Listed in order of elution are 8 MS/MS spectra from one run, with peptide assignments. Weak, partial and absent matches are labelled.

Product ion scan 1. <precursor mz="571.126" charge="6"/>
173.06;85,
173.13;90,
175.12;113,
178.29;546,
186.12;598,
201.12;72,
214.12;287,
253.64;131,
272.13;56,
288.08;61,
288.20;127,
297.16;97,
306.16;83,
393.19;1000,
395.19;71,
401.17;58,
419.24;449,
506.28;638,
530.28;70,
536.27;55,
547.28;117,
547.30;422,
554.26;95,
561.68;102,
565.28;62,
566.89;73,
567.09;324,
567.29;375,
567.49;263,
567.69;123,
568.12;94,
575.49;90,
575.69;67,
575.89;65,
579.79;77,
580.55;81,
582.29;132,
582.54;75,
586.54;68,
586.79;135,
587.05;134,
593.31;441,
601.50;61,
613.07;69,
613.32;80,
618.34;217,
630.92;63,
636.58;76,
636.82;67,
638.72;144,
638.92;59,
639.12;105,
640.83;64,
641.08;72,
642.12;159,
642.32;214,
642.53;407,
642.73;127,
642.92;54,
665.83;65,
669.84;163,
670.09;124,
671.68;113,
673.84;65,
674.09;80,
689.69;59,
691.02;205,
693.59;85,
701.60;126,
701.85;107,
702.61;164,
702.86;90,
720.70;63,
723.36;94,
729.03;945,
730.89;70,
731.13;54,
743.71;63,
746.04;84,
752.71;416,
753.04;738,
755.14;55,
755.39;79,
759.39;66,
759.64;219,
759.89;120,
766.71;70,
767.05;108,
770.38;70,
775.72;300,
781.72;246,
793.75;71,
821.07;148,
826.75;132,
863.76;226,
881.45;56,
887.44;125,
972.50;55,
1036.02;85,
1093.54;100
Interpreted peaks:
| m/z | ion |
|---|---|
| 175.12 | y1 |
| 288.20 | y2 |
| 419.24 | y3 |
| 547.30 | y4 |
| 618.34 | y5 |
| 972.50 | y8 |
| 689.69 | y18^3 |
| 214.12 | b2 |
| 530.28 | y4-NH3 |
| 186.12 | a2 |
Proposed sequence: NVGDDLNEGKPTLPLLHAMHHGTPEQAQMIR via the M+2 peak (good)
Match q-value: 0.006

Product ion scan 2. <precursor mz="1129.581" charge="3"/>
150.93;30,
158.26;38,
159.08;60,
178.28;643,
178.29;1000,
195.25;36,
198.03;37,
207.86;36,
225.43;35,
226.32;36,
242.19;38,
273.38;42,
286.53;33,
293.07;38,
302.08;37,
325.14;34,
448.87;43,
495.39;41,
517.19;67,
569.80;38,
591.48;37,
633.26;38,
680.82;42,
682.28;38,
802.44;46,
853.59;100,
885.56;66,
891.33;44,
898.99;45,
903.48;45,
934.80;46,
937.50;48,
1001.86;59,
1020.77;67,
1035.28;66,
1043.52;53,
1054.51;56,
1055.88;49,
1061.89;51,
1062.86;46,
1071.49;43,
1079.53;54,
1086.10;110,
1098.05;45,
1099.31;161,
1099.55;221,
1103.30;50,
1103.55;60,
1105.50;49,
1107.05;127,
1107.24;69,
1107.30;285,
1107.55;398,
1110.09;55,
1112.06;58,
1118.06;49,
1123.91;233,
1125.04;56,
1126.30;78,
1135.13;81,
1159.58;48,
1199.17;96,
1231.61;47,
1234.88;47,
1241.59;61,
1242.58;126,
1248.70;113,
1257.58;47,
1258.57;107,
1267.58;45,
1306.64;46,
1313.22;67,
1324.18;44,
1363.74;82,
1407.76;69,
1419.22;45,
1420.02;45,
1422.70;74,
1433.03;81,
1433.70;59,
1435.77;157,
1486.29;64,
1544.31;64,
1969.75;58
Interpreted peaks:
| m/z | ion |
|---|---|
| 1135.13 | y20^2 |
| 1199.17 | y21^2 |
| 1248.70 | y22^2 |
| 1313.22 | y23^2 |
| 1363.74 | y24^2 |
| 1435.77 | y26^2 |
| 1486.29 | y27^2 |
| 517.19 | b5 |
| 891.33 | b9 |
| 159.08 | a2 |
| 1123.91 | precursor-NH3^3 |
Proposed sequence: DANDTGSTEVQVALLTAQINHLQGHFAE[Methyl]HKK (speculative) / DANDTGSTEVQVALLTAQINHLQGHFAEHK[Methyl]K (speculative)

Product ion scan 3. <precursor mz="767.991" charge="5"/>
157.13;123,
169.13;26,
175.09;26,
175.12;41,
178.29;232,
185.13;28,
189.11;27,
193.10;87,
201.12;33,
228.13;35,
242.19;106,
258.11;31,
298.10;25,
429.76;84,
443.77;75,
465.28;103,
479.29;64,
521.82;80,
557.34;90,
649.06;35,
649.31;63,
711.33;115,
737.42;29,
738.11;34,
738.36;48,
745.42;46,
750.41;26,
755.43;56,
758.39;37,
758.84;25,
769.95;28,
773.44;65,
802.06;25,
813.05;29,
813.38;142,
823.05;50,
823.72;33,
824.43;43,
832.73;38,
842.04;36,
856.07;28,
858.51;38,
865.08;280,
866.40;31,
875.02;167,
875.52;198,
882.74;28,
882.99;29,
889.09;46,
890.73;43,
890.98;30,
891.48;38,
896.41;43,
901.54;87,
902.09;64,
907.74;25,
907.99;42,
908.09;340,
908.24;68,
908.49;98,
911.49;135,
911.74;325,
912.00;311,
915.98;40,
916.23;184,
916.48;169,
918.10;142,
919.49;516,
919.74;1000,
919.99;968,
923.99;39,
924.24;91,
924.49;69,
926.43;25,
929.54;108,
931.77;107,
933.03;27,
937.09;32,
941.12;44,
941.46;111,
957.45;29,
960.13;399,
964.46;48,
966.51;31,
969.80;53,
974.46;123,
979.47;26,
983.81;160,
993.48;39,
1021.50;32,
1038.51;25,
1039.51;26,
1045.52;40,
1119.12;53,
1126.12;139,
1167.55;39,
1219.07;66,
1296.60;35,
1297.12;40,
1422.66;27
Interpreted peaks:
| m/z | ion |
|---|---|
| 175.12 | y1 |
| 974.46 | y16^2 |
| 1038.51 | y17^2 |
| 832.73 | y20^3 |
| 1297.12 | y21^2 |
| 865.08 | y21^3 |
| 908.09 | y22^3 |
| 941.12 | y23^3 |
| 960.13 | y24^3 |
| 983.81 | y25^3 |
| 1021.50 | y26^3 |
| 773.44 | b8 |
| 258.11 | b3-H2O |
| 755.43 | b8-H2O |
| 941.46 | y23^3 iso1 |
Proposed sequence: TSSLSILAIAGVEPYQEKPGEEYMNEAQLAHFRR via the M+1 peak (good)
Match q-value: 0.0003

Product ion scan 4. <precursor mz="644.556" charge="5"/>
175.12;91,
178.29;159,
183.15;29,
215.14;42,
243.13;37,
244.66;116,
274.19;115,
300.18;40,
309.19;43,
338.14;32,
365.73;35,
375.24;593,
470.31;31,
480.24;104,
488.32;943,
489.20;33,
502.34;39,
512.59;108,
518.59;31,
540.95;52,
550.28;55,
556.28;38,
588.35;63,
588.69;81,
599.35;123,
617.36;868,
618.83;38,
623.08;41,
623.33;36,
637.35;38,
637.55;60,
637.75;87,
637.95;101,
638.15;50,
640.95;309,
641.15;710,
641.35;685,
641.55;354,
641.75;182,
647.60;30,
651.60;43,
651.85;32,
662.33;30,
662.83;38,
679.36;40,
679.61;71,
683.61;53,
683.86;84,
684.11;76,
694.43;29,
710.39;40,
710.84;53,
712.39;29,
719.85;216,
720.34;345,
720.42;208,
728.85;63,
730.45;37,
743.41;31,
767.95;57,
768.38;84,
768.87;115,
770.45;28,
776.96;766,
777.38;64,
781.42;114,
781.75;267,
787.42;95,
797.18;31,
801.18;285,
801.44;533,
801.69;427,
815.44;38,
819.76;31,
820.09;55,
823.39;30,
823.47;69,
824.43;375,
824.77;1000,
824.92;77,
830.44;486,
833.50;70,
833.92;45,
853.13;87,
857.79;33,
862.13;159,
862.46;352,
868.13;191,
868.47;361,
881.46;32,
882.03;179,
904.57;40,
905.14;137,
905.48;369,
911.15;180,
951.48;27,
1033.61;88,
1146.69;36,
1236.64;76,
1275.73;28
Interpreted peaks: nothing assigned
Proposed sequence: no reliable match

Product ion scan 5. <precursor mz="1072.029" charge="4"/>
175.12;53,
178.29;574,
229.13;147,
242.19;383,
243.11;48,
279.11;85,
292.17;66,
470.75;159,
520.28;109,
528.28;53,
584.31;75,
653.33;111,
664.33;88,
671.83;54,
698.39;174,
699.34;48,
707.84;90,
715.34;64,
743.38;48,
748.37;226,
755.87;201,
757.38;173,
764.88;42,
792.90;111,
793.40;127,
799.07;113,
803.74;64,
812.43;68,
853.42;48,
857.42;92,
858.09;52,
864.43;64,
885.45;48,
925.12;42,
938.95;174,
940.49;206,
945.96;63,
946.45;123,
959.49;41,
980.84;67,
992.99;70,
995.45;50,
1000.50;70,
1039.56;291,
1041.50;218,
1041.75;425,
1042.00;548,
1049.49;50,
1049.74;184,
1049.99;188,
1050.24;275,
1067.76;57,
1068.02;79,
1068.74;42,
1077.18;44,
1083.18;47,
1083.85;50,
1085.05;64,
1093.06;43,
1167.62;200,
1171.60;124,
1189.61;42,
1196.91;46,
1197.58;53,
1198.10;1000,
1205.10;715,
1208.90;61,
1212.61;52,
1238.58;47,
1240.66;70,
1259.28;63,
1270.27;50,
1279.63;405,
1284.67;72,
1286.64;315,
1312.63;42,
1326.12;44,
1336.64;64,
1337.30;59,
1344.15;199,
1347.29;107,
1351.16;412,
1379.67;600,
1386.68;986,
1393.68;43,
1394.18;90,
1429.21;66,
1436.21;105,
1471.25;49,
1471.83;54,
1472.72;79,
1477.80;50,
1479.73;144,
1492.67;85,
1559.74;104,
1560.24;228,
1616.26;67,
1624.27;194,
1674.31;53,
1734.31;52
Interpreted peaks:
| m/z | ion |
|---|---|
| 175.12 | y1 |
| 959.49 | y8 |
| 992.99 | y16^2 |
| 1085.05 | y18^2 |
| 1205.10 | y20^2 |
| 803.74 | y20^3 |
| 1286.64 | y21^2 |
| 858.09 | y21^3 |
| 1351.16 | y22^2 |
| 1386.68 | y23^2 |
| 1436.21 | y24^2 |
| 1479.73 | y25^2 |
| 1559.74 | y26^2 |
| 528.28 | b4 |
| 698.39 | b6 |
| 812.43 | b7 |
| 940.49 | b8 |
| 470.75 | b8^2 |
| 1039.56 | b9 |
| 520.28 | b9^2 |
| 1167.62 | b10 |
| 584.31 | b10^2 |
| 664.33 | b11^2 |
| 707.84 | b12^2 |
| 757.38 | b13^2 |
| 792.90 | b14^2 |
| 857.42 | b15^2 |
| 938.95 | b16^2 |
| 229.13 | y2-NH3 |
| 748.37 | b13-H2O^2 |
| 1049.99 | b18-H2O^2 |
| 1067.76 | precursor-NH3^4 |
| 243.11 | int(NQ) |
| 793.40 | b14^2 iso1 |
| 1068.02 | precursor-NH3^4 iso1 |
| 1560.24 | y26^2 iso1 |
Proposed sequence: RIE[Methyl]DGINQVQC[Carbamidomethyl]SVAEYPE[Methyl]AITYLLEQYDRVEAEEAR (speculative) / RIE[Methyl]DGINQVQC[Carbamidomethyl]SVAE[Methyl]YPEAITYLLEQYDRVEAEEAR (speculative) / R[Methyl]IEDGINQVQC[Carbamidomethyl]SVAEYPE[Methyl]AITYLLEQYDRVEAEEAR (speculative)

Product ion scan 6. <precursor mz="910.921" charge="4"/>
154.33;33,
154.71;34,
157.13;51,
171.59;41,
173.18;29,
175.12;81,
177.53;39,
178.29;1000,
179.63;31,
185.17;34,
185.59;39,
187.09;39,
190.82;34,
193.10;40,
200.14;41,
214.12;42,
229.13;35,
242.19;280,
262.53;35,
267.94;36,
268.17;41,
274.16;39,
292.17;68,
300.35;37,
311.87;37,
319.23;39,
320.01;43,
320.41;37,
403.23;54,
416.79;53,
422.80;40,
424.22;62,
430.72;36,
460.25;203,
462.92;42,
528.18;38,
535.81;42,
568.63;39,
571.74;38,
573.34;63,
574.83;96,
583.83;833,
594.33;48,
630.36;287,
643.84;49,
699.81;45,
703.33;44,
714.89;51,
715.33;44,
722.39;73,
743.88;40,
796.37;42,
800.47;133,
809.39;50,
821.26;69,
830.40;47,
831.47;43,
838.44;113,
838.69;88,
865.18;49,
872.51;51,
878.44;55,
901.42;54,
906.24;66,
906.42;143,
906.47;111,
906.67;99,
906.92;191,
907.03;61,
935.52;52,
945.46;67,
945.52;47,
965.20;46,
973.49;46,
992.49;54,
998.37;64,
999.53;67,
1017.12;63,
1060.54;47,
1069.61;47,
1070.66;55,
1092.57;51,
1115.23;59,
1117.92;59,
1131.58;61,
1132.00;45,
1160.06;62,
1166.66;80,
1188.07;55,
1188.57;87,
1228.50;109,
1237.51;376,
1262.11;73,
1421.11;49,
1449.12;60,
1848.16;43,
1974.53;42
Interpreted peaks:
| m/z | ion |
|---|---|
| 175.12 | y1 |
| 403.23 | y3 |
| 460.25 | y4 |
| 573.34 | y5 |
| 630.36 | y6 |
| 800.47 | y8 |
| 1069.61 | y11 |
| 1166.66 | y12 |
| 583.83 | y12^2 |
| 821.26 | b8 |
| 1237.51 | b22^2 |
| 1449.12 | b27^2 |
| 574.83 | y12-H2O^2 |
| 935.52 | y19-H2O^2 |
| 1228.50 | b22-H2O^2 |
| 906.42 | precursor-NH3^4 |
| 268.17 | int(GLP) |
| 424.22 | int(PPTAG) |
| 906.67 | precursor-NH3^4 iso1 |
| 906.92 | precursor-NH3^4 iso2 |
Proposed sequence: DAGDDEAM[Oxidation]FYDEDYVTALEHGLPPTAGLGIGIDR via the M+1 peak (good)
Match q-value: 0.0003

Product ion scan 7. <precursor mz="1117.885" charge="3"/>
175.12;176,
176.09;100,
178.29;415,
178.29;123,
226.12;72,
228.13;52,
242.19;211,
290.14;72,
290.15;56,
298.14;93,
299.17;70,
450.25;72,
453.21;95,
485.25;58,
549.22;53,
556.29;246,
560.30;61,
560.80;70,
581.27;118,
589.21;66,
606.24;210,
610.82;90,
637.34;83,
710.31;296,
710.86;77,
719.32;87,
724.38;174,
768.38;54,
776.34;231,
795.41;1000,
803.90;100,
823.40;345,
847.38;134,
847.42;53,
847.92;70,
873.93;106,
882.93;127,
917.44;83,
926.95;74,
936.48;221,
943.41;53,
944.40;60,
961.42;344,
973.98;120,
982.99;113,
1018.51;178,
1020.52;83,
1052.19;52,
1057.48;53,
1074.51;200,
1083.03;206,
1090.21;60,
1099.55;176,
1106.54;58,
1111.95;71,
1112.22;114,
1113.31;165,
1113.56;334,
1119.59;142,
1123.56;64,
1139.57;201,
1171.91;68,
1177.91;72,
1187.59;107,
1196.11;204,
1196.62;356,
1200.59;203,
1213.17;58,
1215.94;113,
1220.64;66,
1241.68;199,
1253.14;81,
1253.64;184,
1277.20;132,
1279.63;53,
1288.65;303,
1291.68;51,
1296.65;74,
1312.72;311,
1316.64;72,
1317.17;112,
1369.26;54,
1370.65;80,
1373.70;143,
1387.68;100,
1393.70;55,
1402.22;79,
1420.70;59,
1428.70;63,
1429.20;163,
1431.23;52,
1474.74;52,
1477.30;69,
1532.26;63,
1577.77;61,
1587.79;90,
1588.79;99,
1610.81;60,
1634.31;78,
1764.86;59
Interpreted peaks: nothing assigned
Proposed sequence: not identified

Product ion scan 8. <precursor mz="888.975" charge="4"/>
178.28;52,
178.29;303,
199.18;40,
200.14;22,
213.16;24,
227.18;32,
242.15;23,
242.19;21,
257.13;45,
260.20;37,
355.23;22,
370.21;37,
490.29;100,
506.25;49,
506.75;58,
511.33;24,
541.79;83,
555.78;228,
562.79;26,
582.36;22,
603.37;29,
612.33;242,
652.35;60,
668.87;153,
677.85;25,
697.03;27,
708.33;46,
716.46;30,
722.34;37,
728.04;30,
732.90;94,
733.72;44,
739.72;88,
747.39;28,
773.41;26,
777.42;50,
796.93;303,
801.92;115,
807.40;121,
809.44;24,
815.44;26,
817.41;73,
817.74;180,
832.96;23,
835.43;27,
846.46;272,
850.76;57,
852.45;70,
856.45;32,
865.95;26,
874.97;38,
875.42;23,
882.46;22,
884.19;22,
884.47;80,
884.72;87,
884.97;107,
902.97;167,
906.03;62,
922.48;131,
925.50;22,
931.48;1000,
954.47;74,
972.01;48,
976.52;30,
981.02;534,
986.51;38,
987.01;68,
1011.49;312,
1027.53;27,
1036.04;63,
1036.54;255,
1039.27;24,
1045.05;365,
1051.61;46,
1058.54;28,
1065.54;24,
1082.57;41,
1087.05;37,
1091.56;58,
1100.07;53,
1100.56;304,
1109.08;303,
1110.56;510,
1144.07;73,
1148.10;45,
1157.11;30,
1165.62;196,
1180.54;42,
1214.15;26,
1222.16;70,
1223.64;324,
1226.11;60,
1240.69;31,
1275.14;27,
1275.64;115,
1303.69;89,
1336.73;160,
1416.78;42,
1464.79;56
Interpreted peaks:
| m/z | ion |
|---|---|
| 260.20 | y2 |
| 490.29 | y4 |
| 603.37 | y5 |
| 716.46 | y6 |
| 1051.61 | y9 |
| 1303.69 | y11 |
| 652.35 | y11^2 |
| 1416.78 | y12 |
| 773.41 | y13^2 |
| 801.92 | y14^2 |
| 852.45 | y15^2 |
| 902.97 | y16^2 |
| 931.48 | y17^2 |
| 981.02 | y18^2 |
| 1045.05 | y19^2 |
| 697.03 | y19^3 |
| 1109.08 | y20^2 |
| 739.72 | y20^3 |
| 1165.62 | y21^2 |
| 777.42 | y21^3 |
| 1222.16 | y22^2 |
| 213.16 | b2 |
| 708.33 | b6 |
| 807.40 | b7 |
| 954.47 | b8 |
| 1011.49 | b9 |
| 506.25 | b9^2 |
| 1110.56 | b10 |
| 555.78 | b10^2 |
| 1223.64 | b11 |
| 612.33 | b11^2 |
| 1336.73 | b12 |
| 668.87 | b12^2 |
| 1464.79 | b13 |
| 732.90 | b13^2 |
| 796.93 | b14^2 |
| 846.46 | b15^2 |
| 874.97 | b16^2 |
| 925.50 | b17^2 |
| 242.19 | y2-H2O |
| 922.48 | y17-H2O^2 |
| 972.01 | y18-H2O^2 |
| 1036.04 | y19-H2O^2 |
| 1036.54 | y19-NH3^2 |
| 1100.07 | y20-H2O^2 |
| 1100.56 | y20-NH3^2 |
| 1157.11 | y21-NH3^2 |
| 1082.57 | a10 |
| 884.47 | precursor-H2O^4 |
| 884.72 | precursor-NH3^4 |
| 199.18 | int(LL-CO) |
| 227.18 | int(LL) |
| 242.15 | int(LQ) |
| 257.13 | int(QQ) |
| 355.23 | int(LLQ) |
| 370.21 | int(LQQ) |
| 506.75 | b9^2 iso1 |
| 884.97 | precursor-NH3^4 iso1 |
Proposed sequence: VLDHQDVFGVLLQQVGTTGEIHDYTALISE[Methyl]LK (good)
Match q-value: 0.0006

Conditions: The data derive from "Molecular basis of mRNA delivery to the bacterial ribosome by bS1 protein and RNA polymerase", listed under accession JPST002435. Sample from Escherichia coli. Sample details: fraction: peptide SEC fraction 5. For digestion, trypsin was used. The instrument was Orbitrap Fusion Lumos, and the fragmentation method was HCD.